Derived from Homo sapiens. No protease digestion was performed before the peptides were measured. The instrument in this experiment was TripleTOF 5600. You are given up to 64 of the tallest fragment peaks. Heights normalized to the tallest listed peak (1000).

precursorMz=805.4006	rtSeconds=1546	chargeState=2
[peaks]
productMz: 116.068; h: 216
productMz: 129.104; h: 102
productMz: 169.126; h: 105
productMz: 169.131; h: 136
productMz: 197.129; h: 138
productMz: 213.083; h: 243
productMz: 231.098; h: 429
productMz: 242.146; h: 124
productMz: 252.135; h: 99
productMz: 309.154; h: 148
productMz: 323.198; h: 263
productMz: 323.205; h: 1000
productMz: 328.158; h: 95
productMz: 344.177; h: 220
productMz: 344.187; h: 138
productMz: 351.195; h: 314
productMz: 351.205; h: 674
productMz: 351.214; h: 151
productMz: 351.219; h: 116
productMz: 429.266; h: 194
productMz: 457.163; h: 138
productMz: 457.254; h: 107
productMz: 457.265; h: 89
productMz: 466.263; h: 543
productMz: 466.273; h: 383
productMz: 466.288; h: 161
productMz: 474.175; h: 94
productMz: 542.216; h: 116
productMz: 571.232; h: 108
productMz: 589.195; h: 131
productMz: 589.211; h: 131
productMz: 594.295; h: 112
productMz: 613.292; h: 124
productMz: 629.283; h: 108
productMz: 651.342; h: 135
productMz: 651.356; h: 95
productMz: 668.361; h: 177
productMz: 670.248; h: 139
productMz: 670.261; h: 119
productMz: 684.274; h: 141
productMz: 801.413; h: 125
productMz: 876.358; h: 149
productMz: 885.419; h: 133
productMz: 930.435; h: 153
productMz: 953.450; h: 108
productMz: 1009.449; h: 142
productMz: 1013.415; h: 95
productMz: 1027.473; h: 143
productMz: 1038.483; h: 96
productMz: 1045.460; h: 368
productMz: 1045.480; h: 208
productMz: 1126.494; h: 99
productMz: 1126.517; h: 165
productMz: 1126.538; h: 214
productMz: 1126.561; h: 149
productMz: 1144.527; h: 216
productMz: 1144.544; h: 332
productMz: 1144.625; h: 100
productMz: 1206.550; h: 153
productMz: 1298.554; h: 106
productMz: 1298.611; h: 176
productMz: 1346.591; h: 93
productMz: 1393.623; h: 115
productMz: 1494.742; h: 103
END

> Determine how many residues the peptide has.
Its length is 15 residues.

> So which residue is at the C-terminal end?
Proline, symbol P.

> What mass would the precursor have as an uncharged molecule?
1608.787 Da, from (m/z − 1.00728) × 2.

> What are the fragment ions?
116.068 → y1
466.263 → y5
231.098 → b2
344.177 → b3
457.265 → b4
801.413 → b7
930.435 → b8
1045.460 → b9
1144.544 → b10
1298.611 → b12
1494.742 → b14
197.129 → y2-H2O
351.205 → y4-H2O
213.083 → b2-H2O
668.361 → b6-H2O
1027.473 → b9-H2O
1126.517 → b10-H2O
429.266 → a4
252.135 → int. PGP
474.175 → int. QTDE

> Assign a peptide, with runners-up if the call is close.
ETIIQTDEDVPGPVP
Conf.: 99%

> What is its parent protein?
Receptor-type tyrosine-protein phosphatase kappa (PTPRK, Q15262), residues 480 to 494.

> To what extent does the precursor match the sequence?
Calc. m/z 805.4014, error -1.0 ppm.